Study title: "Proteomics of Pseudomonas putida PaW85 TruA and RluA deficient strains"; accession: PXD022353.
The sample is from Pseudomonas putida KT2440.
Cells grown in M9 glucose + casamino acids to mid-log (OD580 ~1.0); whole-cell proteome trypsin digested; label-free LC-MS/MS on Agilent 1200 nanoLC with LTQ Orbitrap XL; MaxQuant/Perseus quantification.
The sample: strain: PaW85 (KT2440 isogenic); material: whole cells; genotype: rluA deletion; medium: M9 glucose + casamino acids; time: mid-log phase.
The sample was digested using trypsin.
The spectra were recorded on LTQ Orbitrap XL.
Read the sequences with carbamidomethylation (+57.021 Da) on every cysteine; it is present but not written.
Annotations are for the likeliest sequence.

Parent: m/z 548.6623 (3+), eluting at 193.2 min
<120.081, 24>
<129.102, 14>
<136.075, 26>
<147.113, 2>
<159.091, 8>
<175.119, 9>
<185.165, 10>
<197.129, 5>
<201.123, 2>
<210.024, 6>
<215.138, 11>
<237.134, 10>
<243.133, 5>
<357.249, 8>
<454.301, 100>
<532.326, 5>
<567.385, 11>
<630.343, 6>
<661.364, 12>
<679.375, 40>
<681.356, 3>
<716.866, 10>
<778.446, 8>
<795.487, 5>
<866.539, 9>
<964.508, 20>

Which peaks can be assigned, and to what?
* 147.113 = y(1)
* 357.249 = y(3)
* 454.301 = y(4)
* 567.385 = y(5)
* 866.539 = y(8)
* 237.134 = b(2)
* 679.375 = b(6)
* 778.446 = b(7)
* 964.508 = b(9)
* 129.102 = y(1)-H2O
* 532.326 = b(5)-H2O
* 661.364 = b(6)-H2O
* 201.123 = internal-VT

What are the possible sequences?
HVIVTEVADLLPPLK
Probability: 99%

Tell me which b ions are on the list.
b2, b6, b7 and b9.

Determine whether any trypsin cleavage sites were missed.
No missed sites.